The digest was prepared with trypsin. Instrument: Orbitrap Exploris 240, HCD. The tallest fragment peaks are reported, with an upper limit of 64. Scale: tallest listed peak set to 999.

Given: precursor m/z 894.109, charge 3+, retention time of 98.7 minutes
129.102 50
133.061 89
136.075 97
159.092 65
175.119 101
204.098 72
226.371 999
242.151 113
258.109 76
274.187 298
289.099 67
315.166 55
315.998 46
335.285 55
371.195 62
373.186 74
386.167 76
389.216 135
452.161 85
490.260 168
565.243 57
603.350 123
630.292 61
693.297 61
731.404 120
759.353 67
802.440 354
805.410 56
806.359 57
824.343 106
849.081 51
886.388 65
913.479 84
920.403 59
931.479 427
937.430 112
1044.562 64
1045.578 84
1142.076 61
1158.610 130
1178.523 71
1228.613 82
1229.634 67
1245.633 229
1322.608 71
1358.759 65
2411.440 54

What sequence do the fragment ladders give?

The uncharged mass of the precursor at m/z 894.109 (3+) is 2679.305 Da.

Here is the y series, read from the C-terminus and starting from water plus a proton (19.018):
y1 175.119: +156.101 = R
y2 274.187: +99.068 = V
y3 389.216: +115.029 = D
y4 490.260: +101.044 = T
y5 603.350: +113.090 = L/I
y6 731.404: +128.054 = Q
y7 802.440: +71.036 = A
y8 931.479: +129.039 = E
y9 1044.562: +113.083 = L/I
y10 1158.610: +114.048 = N
y11 1245.633: +87.023 = S
MH+ exceeds the last y ion by 1434.68, corresponding to an open gap

In the b series, reading runs from the N-terminus and begins at a proton (1.007):
b? 452.161: +451.154 = an open gap
b? 565.243: +113.082 = L/I
b? 693.297: +128.054 = Q
b? 824.343: +131.046 = M
b? 937.430: +113.087 = L/I
b? 1322.608: +385.178 = an open gap

From b 1322.608, y 1245.633 and the neutral mass: 113.08 = L/I

From these steps alone: (451.154 Da)LQML(385.178 Da)LSNLEAQLTDVR. Read L as L or I.

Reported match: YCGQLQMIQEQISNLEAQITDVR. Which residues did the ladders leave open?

451.154 Da is YCGQ, whose residues add up to 451.153.
385.178 Da is QEQ, whose residues add up to 385.160.
Total: 2679.300 Da calculated, 2679.305 Da from the precursor.

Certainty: 0.99
Peak assignments: 136.08 immonium Y, 175.12 y1, 242.15 internal QL, 258.11 internal QE, 274.19 y2, 289.10 internal CGQ, 315.17 internal ISN, 371.20 internal IQE, 386.17 internal QEQ, 389.22 y3, 452.16 b4, 490.26 y4, 565.24 b5, 603.35 y5, 693.30 b6, 731.40 y6, 802.44 y7, 805.41 y21 3+, 824.34 b7, 913.48 y8-H2O, 920.40 b8-NH3, 931.48 y8, 937.43 b8, 1044.56 y9, 1158.61 y10, 1228.61 y11-NH3, 1245.63 y11, 1322.61 b11